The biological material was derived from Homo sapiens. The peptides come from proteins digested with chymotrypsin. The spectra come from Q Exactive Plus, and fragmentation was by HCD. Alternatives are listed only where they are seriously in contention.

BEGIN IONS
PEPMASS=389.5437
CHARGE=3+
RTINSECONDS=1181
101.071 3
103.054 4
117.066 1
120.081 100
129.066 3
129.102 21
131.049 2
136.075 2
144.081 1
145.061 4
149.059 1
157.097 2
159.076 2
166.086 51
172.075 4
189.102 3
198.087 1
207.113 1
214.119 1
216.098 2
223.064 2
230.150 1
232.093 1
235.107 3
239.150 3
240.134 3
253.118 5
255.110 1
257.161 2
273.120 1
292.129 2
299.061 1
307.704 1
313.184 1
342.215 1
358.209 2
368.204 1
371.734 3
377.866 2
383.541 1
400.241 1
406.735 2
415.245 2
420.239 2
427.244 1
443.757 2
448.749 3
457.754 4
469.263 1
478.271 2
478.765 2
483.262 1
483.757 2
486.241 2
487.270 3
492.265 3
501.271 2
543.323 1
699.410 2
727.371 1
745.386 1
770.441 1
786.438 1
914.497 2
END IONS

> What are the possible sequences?
KQTKGVGASGSF (very high)

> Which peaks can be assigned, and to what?
Imm-Q = 101.071 | internal-SG-CO = 117.066 | b(2)-H2O++ = 120.081 | internal-GA = 129.066 | internal-GV-CO = 129.102 | internal-SG = 145.061 | internal-GV = 157.097 | internal-AS = 159.076 | y(1)+ = 166.086 | internal-GAS-H2O = 198.087 | internal-GVG = 214.119 | internal-GAS = 216.098 | internal-TK = 230.150 | internal-SGS = 232.093 | y(2)-H2O+ = 235.107 | b(2)-H2O+ = 239.150 | b(2)-NH3+ = 240.134 | y(2)+ = 253.118 | b(2)+ = 257.161 | internal-GASG = 273.120 | y(3)-H2O+ = 292.129 | b(6)-NH3++ = 313.184 | internal-KGVG = 342.215 | b(3)+ = 358.209 | prec-H2O+++ = 383.541 | b(9)-H2O++ = 420.239 | b(10)-H2O++ = 448.749 | b(10)++ = 457.754 | b(11)-H2O++ = 492.265 | b(11)++ = 501.271 | b(5)+ = 543.323 | b(7)+ = 699.410 | b(8)+ = 770.441 | b(10)+ = 914.497

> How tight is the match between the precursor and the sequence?
Against the calculated m/z of 389.5437, the error is +0.1 ppm.

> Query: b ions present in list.
b2, b3, b5, b7, b8, b10 and b11.